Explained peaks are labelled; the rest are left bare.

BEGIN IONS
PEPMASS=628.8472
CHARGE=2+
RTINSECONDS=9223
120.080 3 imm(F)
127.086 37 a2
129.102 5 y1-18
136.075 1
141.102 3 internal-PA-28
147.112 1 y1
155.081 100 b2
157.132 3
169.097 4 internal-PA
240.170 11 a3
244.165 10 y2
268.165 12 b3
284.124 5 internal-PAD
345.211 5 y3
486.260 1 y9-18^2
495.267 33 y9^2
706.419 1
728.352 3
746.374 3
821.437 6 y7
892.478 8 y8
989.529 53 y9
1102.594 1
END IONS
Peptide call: GPLPADTLFTPK [99%]
Chemical formula: C59H93N13O17 | Error: -1.1 ppm | Cleavages seen: 7 of 11 | Residues whose order the peaks leave open: G1-P2, D6-F9

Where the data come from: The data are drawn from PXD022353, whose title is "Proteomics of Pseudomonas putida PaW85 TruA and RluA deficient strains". The analysed material came from Pseudomonas putida KT2440. Sample details: strain: PaW85 (KT2440 isogenic); material: whole cells; genotype: rluA deletion; medium: M9 glucose + casamino acids; time: mid-log phase. For digestion, trypsin was used. Acquired on LTQ Orbitrap XL.